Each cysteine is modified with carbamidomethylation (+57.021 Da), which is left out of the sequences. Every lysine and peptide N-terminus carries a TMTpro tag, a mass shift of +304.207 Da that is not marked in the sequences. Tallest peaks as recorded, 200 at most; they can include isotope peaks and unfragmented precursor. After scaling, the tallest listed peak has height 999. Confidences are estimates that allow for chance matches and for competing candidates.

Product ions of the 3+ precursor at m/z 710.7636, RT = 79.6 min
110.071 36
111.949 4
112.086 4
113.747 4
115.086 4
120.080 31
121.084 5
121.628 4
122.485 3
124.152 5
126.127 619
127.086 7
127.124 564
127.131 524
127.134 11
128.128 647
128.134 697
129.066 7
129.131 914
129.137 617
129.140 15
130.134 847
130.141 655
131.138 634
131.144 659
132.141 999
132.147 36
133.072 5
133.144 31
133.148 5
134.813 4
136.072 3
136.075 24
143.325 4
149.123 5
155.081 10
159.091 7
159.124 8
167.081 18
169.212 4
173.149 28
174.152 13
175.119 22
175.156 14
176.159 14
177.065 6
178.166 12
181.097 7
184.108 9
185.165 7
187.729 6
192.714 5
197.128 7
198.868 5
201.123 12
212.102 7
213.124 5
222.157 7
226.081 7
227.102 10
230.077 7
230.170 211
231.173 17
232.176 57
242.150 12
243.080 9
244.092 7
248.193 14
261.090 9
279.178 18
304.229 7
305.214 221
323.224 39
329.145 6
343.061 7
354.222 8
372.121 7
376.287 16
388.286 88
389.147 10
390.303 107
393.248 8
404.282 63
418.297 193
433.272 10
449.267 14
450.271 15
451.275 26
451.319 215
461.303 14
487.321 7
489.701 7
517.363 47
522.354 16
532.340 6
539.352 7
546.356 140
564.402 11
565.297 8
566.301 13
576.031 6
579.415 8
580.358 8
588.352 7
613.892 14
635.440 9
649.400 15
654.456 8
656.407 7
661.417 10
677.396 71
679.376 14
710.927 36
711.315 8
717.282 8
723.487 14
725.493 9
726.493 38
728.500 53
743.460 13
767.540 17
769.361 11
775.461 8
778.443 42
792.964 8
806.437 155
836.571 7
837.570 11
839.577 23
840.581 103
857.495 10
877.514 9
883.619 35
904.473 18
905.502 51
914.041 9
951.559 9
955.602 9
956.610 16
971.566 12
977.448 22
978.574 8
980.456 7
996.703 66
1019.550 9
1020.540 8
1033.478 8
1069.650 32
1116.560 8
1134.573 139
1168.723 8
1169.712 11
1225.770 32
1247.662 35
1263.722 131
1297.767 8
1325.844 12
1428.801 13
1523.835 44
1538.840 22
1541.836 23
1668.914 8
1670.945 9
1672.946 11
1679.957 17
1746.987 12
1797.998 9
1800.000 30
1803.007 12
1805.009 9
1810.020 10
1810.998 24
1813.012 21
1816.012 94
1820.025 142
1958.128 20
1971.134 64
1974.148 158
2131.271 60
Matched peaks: {"126.127": "reporter ion", "127.124": "reporter ion", "127.131": "reporter ion", "127.134": "reporter ion", "128.128": "reporter ion", "128.134": "reporter ion", "129.131": "reporter ion", "129.137": "reporter ion", "129.140": "reporter ion", "130.134": "reporter ion", "130.141": "reporter ion", "131.138": "reporter ion", "131.144": "reporter ion", "132.141": "reporter ion", "132.147": "reporter ion", "133.144": "reporter ion", "133.148": "reporter ion", "305.214": "whole tag", "329.145": "int VND", "389.147": "int QME", "390.303": "a1", "418.297": "b1", "451.319": "y1", "546.356": "b2", "649.400": "a3", "661.417": "int DIK", "677.396": "b3", "775.461": "int NDIK", "778.443": "a4", "792.964": "y8 2+", "806.437": "b4", "877.514": "a5", "883.619": "y2", "905.502": "b5", "996.703": "y3", "1019.550": "b6", "1116.560": "b7-H2O", "1134.573": "b7", "1225.770": "y5", "1247.662": "b8", "1679.957": "b9"}
Best hit: LQMEVNDIKK
Conf.: very strong
Chemical formula: C76[13C]21H167N17[15N]6O26S
Error: -0.5 ppm
Intensity explained: 78%
Bonds covered: 9 of 9
Species: Mus musculus
Measured neutral mass: 2129.269 Da

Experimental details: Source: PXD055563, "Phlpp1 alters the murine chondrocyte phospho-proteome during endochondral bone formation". The material is from Mus musculus. Sample conditions: material: chondrocytes; extract: total protein (unenriched); fraction: 12. Protease used: trypsin. Analysis was carried out on Orbitrap Fusion Lumos.